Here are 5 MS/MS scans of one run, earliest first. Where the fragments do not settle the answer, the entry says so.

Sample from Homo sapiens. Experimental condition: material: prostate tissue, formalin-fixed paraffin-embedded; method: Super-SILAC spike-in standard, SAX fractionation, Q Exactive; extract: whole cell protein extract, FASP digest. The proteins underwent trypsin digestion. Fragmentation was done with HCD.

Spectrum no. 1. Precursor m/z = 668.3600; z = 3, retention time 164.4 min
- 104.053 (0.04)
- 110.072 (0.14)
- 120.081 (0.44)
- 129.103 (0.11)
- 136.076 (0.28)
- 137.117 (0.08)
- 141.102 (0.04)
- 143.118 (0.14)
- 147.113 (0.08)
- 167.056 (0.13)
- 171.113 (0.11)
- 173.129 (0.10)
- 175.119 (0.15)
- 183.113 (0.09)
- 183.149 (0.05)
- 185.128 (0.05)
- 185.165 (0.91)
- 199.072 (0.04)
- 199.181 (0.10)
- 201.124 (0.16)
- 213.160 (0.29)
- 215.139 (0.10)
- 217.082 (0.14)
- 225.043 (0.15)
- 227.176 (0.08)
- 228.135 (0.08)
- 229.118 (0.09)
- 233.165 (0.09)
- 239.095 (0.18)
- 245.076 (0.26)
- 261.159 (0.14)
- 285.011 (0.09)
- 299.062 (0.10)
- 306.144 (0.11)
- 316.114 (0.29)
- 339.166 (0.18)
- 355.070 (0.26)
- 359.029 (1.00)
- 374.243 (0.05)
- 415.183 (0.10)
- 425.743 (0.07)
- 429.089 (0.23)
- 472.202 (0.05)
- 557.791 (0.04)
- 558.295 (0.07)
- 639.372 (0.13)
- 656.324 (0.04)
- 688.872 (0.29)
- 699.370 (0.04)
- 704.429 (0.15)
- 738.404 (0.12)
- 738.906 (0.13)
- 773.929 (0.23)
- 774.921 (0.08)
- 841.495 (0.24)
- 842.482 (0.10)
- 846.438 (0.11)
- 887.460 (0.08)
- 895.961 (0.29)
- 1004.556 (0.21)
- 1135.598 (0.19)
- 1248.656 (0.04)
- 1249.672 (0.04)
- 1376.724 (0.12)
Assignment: VLN[Deamidated]EAVGALMYHTITLTR, very strong
PTMs: deamidation on N3
Theoretical neutral mass: 2002.0557 Da
Precursor mass error: +1.2 ppm
From protein: C-terminal-binding protein 1 (CTBP1, Q13363)
Residues: 66-83
Species: Homo sapiens
Observed mass: 2002.058 Da
Order not fixed by the main ion series: V1-L2, N3-E4, G7-A8, T13-T17
Peak assignments:
- 104.053 (0.04) immonium M
- 110.072 (0.14) immonium H
- 120.081 (0.44) n/a
- 129.103 (0.11) n/a
- 136.076 (0.28) immonium Y
- 137.117 (0.08) n/a
- 141.102 (0.04) n/a
- 143.118 (0.14) n/a
- 147.113 (0.08) n/a
- 167.056 (0.13) n/a
- 171.113 (0.11) n/a
- 173.129 (0.10) n/a
- 175.119 (0.15) y1
- 183.113 (0.09) n/a
- 183.149 (0.05) n/a
- 185.128 (0.05) n/a
- 185.165 (0.91) a2
- 199.072 (0.04) n/a
- 199.181 (0.10) n/a
- 201.124 (0.16) n/a
- 213.160 (0.29) b2
- 215.139 (0.10) n/a
- 217.082 (0.14) n/a
- 225.043 (0.15) n/a
- 227.176 (0.08) n/a
- 228.135 (0.08) internal-AVG
- 229.118 (0.09) n/a
- 233.165 (0.09) n/a
- 239.095 (0.18) n/a
- 245.076 (0.26) n/a
- 261.159 (0.14) n/a
- 285.011 (0.09) n/a
- 299.062 (0.10) n/a
- 306.144 (0.11) n/a
- 316.114 (0.29) internal-N[Deamidated]EA
- 339.166 (0.18) n/a
- 355.070 (0.26) n/a
- 359.029 (1.00) n/a
- 374.243 (0.05) n/a
- 415.183 (0.10) internal-N[Deamidated]EAV
- 425.743 (0.07) n/a
- 429.089 (0.23) n/a
- 472.202 (0.05) n/a
- 557.791 (0.04) n/a
- 558.295 (0.07) n/a
- 639.372 (0.13) n/a
- 656.324 (0.04) n/a
- 688.872 (0.29) y12^2
- 699.370 (0.04) n/a
- 704.429 (0.15) y6
- 738.404 (0.12) y13^2
- 738.906 (0.13) y13^2 iso1
- 773.929 (0.23) y14^2
- 774.921 (0.08) n/a
- 841.495 (0.24) y7
- 842.482 (0.10) n/a
- 846.438 (0.11) n/a
- 887.460 (0.08) y16-17^2
- 895.961 (0.29) y16^2
- 1004.556 (0.21) y8
- 1135.598 (0.19) y9
- 1248.656 (0.04) y10
- 1249.672 (0.04) n/a
- 1376.724 (0.12) y12

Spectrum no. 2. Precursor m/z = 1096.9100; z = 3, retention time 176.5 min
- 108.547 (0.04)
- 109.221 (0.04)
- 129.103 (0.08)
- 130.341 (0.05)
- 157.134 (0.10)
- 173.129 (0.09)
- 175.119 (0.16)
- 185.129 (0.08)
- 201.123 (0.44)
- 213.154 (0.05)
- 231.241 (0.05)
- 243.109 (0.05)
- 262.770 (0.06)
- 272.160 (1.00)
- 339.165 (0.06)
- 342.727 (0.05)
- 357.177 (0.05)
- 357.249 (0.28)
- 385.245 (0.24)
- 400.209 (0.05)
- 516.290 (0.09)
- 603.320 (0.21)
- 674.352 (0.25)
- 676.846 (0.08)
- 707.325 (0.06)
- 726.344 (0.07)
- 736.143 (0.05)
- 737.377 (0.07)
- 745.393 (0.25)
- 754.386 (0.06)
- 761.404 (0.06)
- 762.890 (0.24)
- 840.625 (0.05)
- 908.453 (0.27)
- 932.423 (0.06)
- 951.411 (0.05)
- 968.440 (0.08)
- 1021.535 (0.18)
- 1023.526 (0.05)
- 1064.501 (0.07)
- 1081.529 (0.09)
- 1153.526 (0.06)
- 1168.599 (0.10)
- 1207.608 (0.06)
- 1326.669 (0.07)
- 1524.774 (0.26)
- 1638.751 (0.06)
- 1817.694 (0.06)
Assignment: TVAIPSGENQINQIALNPTGTFLYAASGNAVR via the M+1 peak, strong
PTMs: none
Theoretical neutral mass: 3286.6946 Da
From protein: Kinesin-like protein KIF21A (KIF21A, Q7Z4S6)
Residues: 1444-1475
Species: Homo sapiens
Observed mass: 3287.708 Da (M+1 peak)
Order not fixed by the main ion series: T1-V2, P5-N17, P18-T19, G20-T21, G28-V31
Peak assignments:
- 108.547 (0.04) n/a
- 109.221 (0.04) n/a
- 129.103 (0.08) n/a
- 130.341 (0.05) n/a
- 157.134 (0.10) internal-AI-28
- 173.129 (0.09) a2
- 175.119 (0.16) y1
- 185.129 (0.08) internal-AI
- 201.123 (0.44) b2
- 213.154 (0.05) n/a
- 231.241 (0.05) n/a
- 243.109 (0.05) internal-NQ
- 262.770 (0.06) n/a
- 272.160 (1.00) b3
- 339.165 (0.06) n/a
- 342.727 (0.05) n/a
- 357.177 (0.05) internal-PTGT
- 357.249 (0.28) a4
- 385.245 (0.24) b4
- 400.209 (0.05) n/a
- 516.290 (0.09) y5
- 603.320 (0.21) y6
- 674.352 (0.25) y7
- 676.846 (0.08) n/a
- 707.325 (0.06) n/a
- 726.344 (0.07) n/a
- 736.143 (0.05) n/a
- 737.377 (0.07) b8-18
- 745.393 (0.25) y8
- 754.386 (0.06) y15-17^2
- 761.404 (0.06) n/a
- 762.890 (0.24) y15^2
- 840.625 (0.05) n/a
- 908.453 (0.27) y9
- 932.423 (0.06) n/a
- 951.411 (0.05) n/a
- 968.440 (0.08) n/a
- 1021.535 (0.18) y10
- 1023.526 (0.05) y20-18^2
- 1064.501 (0.07) n/a
- 1081.529 (0.09) n/a
- 1153.526 (0.06) n/a
- 1168.599 (0.10) y11
- 1207.608 (0.06) b12-17
- 1326.669 (0.07) y13
- 1524.774 (0.26) y15
- 1638.751 (0.06) n/a
- 1817.694 (0.06) n/a

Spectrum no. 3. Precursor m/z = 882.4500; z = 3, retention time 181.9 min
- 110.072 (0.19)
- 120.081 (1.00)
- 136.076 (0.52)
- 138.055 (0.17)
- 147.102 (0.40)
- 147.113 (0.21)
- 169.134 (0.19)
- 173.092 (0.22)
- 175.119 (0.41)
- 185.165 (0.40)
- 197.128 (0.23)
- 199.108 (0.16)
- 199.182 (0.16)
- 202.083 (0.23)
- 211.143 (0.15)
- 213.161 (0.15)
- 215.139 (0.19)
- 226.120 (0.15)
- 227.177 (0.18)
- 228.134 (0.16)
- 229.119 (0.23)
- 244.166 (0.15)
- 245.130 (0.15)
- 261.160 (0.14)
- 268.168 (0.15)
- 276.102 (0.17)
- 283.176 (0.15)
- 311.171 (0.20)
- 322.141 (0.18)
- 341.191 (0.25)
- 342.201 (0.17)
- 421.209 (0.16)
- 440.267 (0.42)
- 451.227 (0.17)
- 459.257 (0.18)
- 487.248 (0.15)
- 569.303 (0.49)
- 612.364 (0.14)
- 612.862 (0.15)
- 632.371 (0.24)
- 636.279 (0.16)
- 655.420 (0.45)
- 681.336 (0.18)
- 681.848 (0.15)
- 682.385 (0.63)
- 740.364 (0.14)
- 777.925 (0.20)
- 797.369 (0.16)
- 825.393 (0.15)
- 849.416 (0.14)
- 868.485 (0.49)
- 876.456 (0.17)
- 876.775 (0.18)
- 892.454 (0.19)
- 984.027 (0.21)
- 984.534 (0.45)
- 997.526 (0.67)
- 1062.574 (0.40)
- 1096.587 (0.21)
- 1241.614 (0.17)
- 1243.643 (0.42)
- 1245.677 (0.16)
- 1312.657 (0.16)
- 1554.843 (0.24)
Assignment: ATSNLTQENMPTLFVESVLEVHGK via the M+1 peak, strong
PTMs: none
Theoretical neutral mass: 2643.3214 Da
From protein: Cullin-2 (CUL2, Q13617)
Residues: 326-349
Species: Homo sapiens
Observed mass: 2644.328 Da (M+1 peak)
Order not fixed by the main ion series: A1-T2, S3-L5, T6-M10, P11-F14, S17-V18, E20-V21, H22-G23
Peak assignments:
- 110.072 (0.19) immonium H
- 120.081 (1.00) immonium F
- 136.076 (0.52) n/a
- 138.055 (0.17) n/a
- 147.102 (0.40) n/a
- 147.113 (0.21) y1
- 169.134 (0.19) n/a
- 173.092 (0.22) b2
- 175.119 (0.41) n/a
- 185.165 (0.40) n/a
- 197.128 (0.23) n/a
- 199.108 (0.16) n/a
- 199.182 (0.16) n/a
- 202.083 (0.23) n/a
- 211.143 (0.15) n/a
- 213.161 (0.15) n/a
- 215.139 (0.19) n/a
- 226.120 (0.15) n/a
- 227.177 (0.18) n/a
- 228.134 (0.16) n/a
- 229.119 (0.23) n/a
- 244.166 (0.15) n/a
- 245.130 (0.15) n/a
- 261.160 (0.14) n/a
- 268.168 (0.15) n/a
- 276.102 (0.17) n/a
- 283.176 (0.15) n/a
- 311.171 (0.20) n/a
- 322.141 (0.18) n/a
- 341.191 (0.25) y3
- 342.201 (0.17) internal-VLE
- 421.209 (0.16) n/a
- 440.267 (0.42) n/a
- 451.227 (0.17) n/a
- 459.257 (0.18) a5
- 487.248 (0.15) b5
- 569.303 (0.49) y5
- 612.364 (0.14) n/a
- 612.862 (0.15) n/a
- 632.371 (0.24) n/a
- 636.279 (0.16) n/a
- 655.420 (0.45) n/a
- 681.336 (0.18) n/a
- 681.848 (0.15) n/a
- 682.385 (0.63) y6
- 740.364 (0.14) n/a
- 777.925 (0.20) y14^2
- 797.369 (0.16) n/a
- 825.393 (0.15) n/a
- 849.416 (0.14) n/a
- 868.485 (0.49) y8
- 876.456 (0.17) n/a
- 876.775 (0.18) n/a
- 892.454 (0.19) n/a
- 984.027 (0.21) n/a
- 984.534 (0.45) n/a
- 997.526 (0.67) y9
- 1062.574 (0.40) n/a
- 1096.587 (0.21) y10
- 1241.614 (0.17) n/a
- 1243.643 (0.42) n/a
- 1245.677 (0.16) n/a
- 1312.657 (0.16) n/a
- 1554.843 (0.24) y14

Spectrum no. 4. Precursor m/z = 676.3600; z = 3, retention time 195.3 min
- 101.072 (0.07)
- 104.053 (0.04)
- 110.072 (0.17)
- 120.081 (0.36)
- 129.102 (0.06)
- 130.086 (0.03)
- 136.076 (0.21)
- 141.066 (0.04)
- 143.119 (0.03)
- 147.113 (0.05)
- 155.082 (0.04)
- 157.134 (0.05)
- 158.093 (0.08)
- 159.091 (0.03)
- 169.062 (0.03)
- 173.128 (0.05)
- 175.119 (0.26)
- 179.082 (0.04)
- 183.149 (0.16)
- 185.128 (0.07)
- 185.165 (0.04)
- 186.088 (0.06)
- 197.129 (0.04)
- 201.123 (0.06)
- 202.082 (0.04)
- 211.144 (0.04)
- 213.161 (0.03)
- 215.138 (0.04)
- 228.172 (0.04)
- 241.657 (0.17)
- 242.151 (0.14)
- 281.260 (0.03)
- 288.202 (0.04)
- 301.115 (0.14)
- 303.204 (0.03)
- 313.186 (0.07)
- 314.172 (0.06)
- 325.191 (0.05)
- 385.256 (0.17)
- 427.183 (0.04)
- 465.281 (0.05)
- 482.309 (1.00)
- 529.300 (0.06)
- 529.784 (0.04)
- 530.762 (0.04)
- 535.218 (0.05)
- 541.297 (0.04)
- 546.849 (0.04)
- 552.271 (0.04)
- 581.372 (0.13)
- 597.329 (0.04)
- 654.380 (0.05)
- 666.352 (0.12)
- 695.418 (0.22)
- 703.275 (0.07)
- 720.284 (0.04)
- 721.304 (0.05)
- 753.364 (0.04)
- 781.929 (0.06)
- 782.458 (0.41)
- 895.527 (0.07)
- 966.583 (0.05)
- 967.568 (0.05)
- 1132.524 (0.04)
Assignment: ANDYANAVLQ[Deamidated]ALSNVPPLR, weak; ANDYANAVLQALSNVPPLR via the M+1 peak, very weak; ANDYAN[Deamidated]AVLQALSNVPPLR, very weak
From protein: Ubiquitin carboxyl-terminal hydrolase 39 (USP39, Q53GS9)
Residues: 232-250
Species: Homo sapiens
Observed mass: 2026.058 Da
Peak assignments, assuming the first:
- 101.072 (0.07) n/a
- 104.053 (0.04) n/a
- 110.072 (0.17) n/a
- 120.081 (0.36) n/a
- 129.102 (0.06) n/a
- 130.086 (0.03) n/a
- 136.076 (0.21) immonium Y
- 141.066 (0.04) n/a
- 143.119 (0.03) n/a
- 147.113 (0.05) n/a
- 155.082 (0.04) n/a
- 157.134 (0.05) internal-AL-28
- 158.093 (0.08) a2
- 159.091 (0.03) n/a
- 169.062 (0.03) b2-17
- 173.128 (0.05) internal-LS-28
- 175.119 (0.26) y1
- 179.082 (0.04) n/a
- 183.149 (0.16) internal-PL-28
- 185.128 (0.07) internal-AL
- 185.165 (0.04) internal-VL-28
- 186.088 (0.06) b2
- 197.129 (0.04) internal-VP
- 201.123 (0.06) internal-LS
- 202.082 (0.04) internal-SN
- 211.144 (0.04) internal-PL
- 213.161 (0.03) internal-VL
- 215.138 (0.04) n/a
- 228.172 (0.04) n/a
- 241.657 (0.17) y4^2
- 242.151 (0.14) n/a
- 281.260 (0.03) n/a
- 288.202 (0.04) y2
- 301.115 (0.14) b3
- 303.204 (0.03) n/a
- 313.186 (0.07) n/a
- 314.172 (0.06) internal-LQ[Deamidated]A
- 325.191 (0.05) n/a
- 385.256 (0.17) y3
- 427.183 (0.04) n/a
- 465.281 (0.05) y4-17
- 482.309 (1.00) y4
- 529.300 (0.06) n/a
- 529.784 (0.04) n/a
- 530.762 (0.04) n/a
- 535.218 (0.05) b5
- 541.297 (0.04) n/a
- 546.849 (0.04) n/a
- 552.271 (0.04) n/a
- 581.372 (0.13) y5
- 597.329 (0.04) n/a
- 654.380 (0.05) y12^2
- 666.352 (0.12) n/a
- 695.418 (0.22) y6
- 703.275 (0.07) b7-17
- 720.284 (0.04) b7
- 721.304 (0.05) n/a
- 753.364 (0.04) n/a
- 781.929 (0.06) n/a
- 782.458 (0.41) y7
- 895.527 (0.07) y8
- 966.583 (0.05) y9
- 967.568 (0.05) n/a
- 1132.524 (0.04) b11

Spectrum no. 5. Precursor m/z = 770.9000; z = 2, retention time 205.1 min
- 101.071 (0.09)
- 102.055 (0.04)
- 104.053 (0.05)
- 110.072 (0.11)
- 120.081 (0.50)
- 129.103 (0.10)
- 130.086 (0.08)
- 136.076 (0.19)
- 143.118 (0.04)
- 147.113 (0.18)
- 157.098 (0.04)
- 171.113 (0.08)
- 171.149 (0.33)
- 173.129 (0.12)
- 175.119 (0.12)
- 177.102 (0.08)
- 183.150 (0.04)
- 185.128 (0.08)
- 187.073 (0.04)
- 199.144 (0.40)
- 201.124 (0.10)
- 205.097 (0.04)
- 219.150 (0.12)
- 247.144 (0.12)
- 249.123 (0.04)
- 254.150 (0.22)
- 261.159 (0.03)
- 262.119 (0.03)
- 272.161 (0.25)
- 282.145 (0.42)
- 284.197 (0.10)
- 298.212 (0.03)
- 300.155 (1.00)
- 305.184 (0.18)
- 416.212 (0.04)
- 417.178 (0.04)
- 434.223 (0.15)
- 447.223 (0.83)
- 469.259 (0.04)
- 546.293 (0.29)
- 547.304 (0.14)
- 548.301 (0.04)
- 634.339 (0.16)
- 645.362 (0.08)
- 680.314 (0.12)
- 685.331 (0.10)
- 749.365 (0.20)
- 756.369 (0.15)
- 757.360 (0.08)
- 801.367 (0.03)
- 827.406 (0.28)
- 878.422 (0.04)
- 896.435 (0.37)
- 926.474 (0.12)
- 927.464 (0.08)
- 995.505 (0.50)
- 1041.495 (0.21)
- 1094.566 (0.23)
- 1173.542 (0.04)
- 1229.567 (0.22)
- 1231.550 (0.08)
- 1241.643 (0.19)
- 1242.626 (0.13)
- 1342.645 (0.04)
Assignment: [Acetyl]-GSIFVVFDSIESAK, very strong
PTMs: acetylation on the N-terminus
Theoretical neutral mass: 1539.7821 Da
Precursor mass error: +2.2 ppm
From protein: Lupus La protein (SSB, P05455)
Residues: 152-165
Species: Homo sapiens
Observed mass: 1539.785 Da
Order not fixed by the main ion series: G1-S2, S12-A13
Peak assignments:
- 101.071 (0.09) n/a
- 102.055 (0.04) immonium E
- 104.053 (0.05) n/a
- 110.072 (0.11) n/a
- 120.081 (0.50) immonium F
- 129.103 (0.10) y1-18
- 130.086 (0.08) y1-17
- 136.076 (0.19) n/a
- 143.118 (0.04) n/a
- 147.113 (0.18) y1
- 157.098 (0.04) n/a
- 171.113 (0.08) n/a
- 171.149 (0.33) internal-VV-28
- 173.129 (0.12) n/a
- 175.119 (0.12) n/a
- 177.102 (0.08) n/a
- 183.150 (0.04) n/a
- 185.128 (0.08) n/a
- 187.073 (0.04) b2
- 199.144 (0.40) internal-VV
- 201.124 (0.10) y2-17
- 205.097 (0.04) n/a
- 219.150 (0.12) internal-FV-28
- 247.144 (0.12) internal-FV
- 249.123 (0.04) n/a
- 254.150 (0.22) n/a
- 261.159 (0.03) internal-IF
- 262.119 (0.03) n/a
- 272.161 (0.25) a3
- 282.145 (0.42) b3-18
- 284.197 (0.10) n/a
- 298.212 (0.03) n/a
- 300.155 (1.00) b3
- 305.184 (0.18) y3
- 416.212 (0.04) y4-18
- 417.178 (0.04) n/a
- 434.223 (0.15) y4
- 447.223 (0.83) b4
- 469.259 (0.04) n/a
- 546.293 (0.29) b5
- 547.304 (0.14) y5
- 548.301 (0.04) n/a
- 634.339 (0.16) y6
- 645.362 (0.08) b6
- 680.314 (0.12) n/a
- 685.331 (0.10) n/a
- 749.365 (0.20) y7
- 756.369 (0.15) n/a
- 757.360 (0.08) n/a
- 801.367 (0.03) n/a
- 827.406 (0.28) n/a
- 878.422 (0.04) y8-18
- 896.435 (0.37) y8
- 926.474 (0.12) n/a
- 927.464 (0.08) n/a
- 995.505 (0.50) y9
- 1041.495 (0.21) n/a
- 1094.566 (0.23) y10
- 1173.542 (0.04) n/a
- 1229.567 (0.22) n/a
- 1231.550 (0.08) n/a
- 1241.643 (0.19) y11
- 1242.626 (0.13) n/a
- 1342.645 (0.04) n/a